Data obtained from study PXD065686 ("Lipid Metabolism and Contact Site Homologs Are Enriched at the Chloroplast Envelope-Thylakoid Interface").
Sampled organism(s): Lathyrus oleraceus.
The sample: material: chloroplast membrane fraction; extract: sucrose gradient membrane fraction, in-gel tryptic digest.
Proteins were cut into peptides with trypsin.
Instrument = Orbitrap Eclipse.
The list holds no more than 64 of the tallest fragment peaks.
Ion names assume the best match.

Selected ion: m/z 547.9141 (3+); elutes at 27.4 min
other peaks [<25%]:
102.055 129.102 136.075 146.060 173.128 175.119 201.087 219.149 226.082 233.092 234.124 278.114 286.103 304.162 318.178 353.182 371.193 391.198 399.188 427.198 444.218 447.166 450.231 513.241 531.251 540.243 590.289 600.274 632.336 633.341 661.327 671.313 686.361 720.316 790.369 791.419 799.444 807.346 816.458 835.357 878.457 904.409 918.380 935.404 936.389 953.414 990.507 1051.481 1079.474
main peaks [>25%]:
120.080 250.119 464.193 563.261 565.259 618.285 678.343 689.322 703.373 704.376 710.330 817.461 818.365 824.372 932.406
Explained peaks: 464.19 = y3, 563.26 = y4, 689.32 = b7, 818.37 = b8, 932.41 = b9, 824.37 = y6, 710.33 = y5, 120.08 = immonium F, 618.29 = b6, 661.33 = a7, 600.27 = b6-H2O, 936.39 = y7-NH3, 175.12 = y1, 807.35 = y6-NH3, 790.37 = a8, 953.41 = y7, 540.24 = b10^2, 447.17 = y3-NH3, 531.25 = b5, 304.16 = y2, 1079.47 = b10, 427.20 = b4-NH3, 590.29 = a6, 1051.48 = a10, 201.09 = internal AE, 102.06 = immonium E, 444.22 = b4, 671.31 = b7-H2O, 935.40 = y7-H2O, 904.41 = a9, 513.24 = b5-H2O
Best match: GRETSSAENFVC(+57.02)ER - 0.99
Mass error: -0.5 ppm
Share of listed intensity explained: 58%
Cleavages seen: 10 of 13
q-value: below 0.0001
Species: Pisum sativum
Neutral mass: 1640.720 Da
Probably mixed in: NYIASNLNGK (2+), giving 278.11 = b2, 318.18 = y3, 391.20 = b3, 632.34 = y6, 703.37 = y7, 816.46 = y8